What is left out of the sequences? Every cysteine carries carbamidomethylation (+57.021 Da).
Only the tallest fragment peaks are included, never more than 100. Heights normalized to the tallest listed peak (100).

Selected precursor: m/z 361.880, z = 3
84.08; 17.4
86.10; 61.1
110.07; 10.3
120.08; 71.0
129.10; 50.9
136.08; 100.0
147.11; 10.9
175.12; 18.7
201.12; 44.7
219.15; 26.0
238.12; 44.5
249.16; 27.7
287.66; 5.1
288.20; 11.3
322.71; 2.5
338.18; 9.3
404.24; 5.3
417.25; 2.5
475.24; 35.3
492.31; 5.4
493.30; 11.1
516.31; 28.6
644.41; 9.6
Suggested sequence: YIYKVELR [confident, 99%]
PTMs: none
Intensity explained: 47%
Bonds covered: 6 of 7
Protein's organism: Pseudomonas putida
Precursor neutral mass: 1082.618 Da
Residues whose order the peaks leave open: Y1-I2
Fragment ions: 84.08 -> imm. K-NH3; 86.10 -> imm. L/I; 136.08 -> imm. Y; 175.12 -> y1; 249.16 -> a2; 288.20 -> y2; 322.71 -> y5²⁺; 404.24 -> y6²⁺; 417.25 -> y3; 516.31 -> y4; 644.41 -> y5

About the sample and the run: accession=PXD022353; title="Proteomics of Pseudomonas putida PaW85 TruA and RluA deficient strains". The sample was prepared from Pseudomonas putida KT2440. Sample conditions: strain: PaW85 (KT2440 isogenic); material: whole cells; genotype: truA deletion; medium: M9 glucose + casamino acids; time: mid-log phase. The proteins underwent trypsin digestion. Data acquired on LTQ Orbitrap XL.